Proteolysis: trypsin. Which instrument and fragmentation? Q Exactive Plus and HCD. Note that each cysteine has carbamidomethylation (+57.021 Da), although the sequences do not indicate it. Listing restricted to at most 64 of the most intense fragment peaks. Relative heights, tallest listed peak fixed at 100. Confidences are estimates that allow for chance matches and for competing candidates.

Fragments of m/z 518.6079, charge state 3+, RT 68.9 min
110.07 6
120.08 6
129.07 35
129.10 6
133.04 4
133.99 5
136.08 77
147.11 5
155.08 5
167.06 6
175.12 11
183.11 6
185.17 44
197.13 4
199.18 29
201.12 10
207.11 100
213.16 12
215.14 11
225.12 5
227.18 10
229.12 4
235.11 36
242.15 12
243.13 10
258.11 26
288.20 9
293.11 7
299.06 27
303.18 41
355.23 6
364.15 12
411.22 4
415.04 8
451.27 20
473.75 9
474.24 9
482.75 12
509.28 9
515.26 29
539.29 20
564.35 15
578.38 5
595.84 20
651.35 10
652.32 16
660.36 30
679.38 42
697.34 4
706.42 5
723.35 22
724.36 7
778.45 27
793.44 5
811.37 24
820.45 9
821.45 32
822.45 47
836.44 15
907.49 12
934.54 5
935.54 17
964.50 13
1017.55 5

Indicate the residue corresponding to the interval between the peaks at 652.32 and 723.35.
The spacing comes out at 71.03. That corresponds to alanine (A), residue mass 71.04.

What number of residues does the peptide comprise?
The peptide is 13 residues long.

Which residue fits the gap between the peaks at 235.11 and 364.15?
Gap of 129.04 observed, consistent with residue mass 129.04 for glutamate (E).

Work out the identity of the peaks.
175.12	y1
303.18	y2
515.26	y4
652.32	y5
723.35	y6
836.44	y7
964.50	y8
482.75	y8^2
539.29	y9^2
595.84	y10^2
660.36	y11^2
235.11	b2
364.15	b3
473.75	y8-H2O^2
474.24	y8-NH3^2
651.35	y11-H2O^2
207.11	a2
199.18	internal LI-CO
215.14	internal EL-CO
225.12	internal EL-H2O
227.18	internal LI
242.15	internal IQ
243.13	internal EL
293.11	internal YE
355.23	internal LIQ
110.07	Imm-H
136.08	Imm-Y

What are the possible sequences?
AYELIQIAHPDQR, probability 99%

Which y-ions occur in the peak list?
y1, y2, y4, y5, y6, y7, y8, y9, y10 and y11.

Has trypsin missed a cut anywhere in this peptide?
Count: 0.

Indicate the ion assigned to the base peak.
The peak at m/z 207.11 comes from a2, that is, the first 2 residues (AY), charge 1+, minus CO.

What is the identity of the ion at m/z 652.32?
m/z 652.32 is identified as y5, representing the last 5 residues (HPDQR), charge 1+.